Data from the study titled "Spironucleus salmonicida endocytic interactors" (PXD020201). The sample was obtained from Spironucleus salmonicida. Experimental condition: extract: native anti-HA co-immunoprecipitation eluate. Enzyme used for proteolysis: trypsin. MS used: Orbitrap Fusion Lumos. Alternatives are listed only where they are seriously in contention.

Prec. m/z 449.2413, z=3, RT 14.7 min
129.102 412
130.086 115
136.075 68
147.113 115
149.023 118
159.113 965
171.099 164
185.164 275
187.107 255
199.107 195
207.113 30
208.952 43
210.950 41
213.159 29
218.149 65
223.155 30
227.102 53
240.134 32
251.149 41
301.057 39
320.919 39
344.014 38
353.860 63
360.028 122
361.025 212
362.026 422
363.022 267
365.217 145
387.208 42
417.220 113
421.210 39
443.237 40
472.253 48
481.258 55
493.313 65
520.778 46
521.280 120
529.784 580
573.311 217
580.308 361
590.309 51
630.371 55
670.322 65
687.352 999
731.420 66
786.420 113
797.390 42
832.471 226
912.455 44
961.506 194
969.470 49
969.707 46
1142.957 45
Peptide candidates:
1. SVTPETTHKFAK [firm, 99%]
PTMs: none | Molecular formula: C60H96N16O19 | Calculated monoisotopic mass: 1344.7038 Da | Explained intensity: 51% | Bonds covered: 10 of 11 | Measured neutral mass: 1344.702 Da | Residues the ladder does not order: S1-V2
Annotated peaks: y1 (147.113) | y2 (218.149) | y3 (365.217) | y4 (493.313) | y5 (630.371) | y6 (731.420) | y7 (832.471) | y8 (961.506) | y8++ (481.258) | y9++ (529.784) | y10++ (580.308) | y10+++ (387.208) | b2 (187.107) | y1-H2O (129.102) | y1-NH3 (130.086) | y8-H2O++ (472.253) | y9-H2O++ (520.778) | a2 (159.113) | parent-H2O+++ (443.237) | internal TP (199.107) | internal PE (227.102)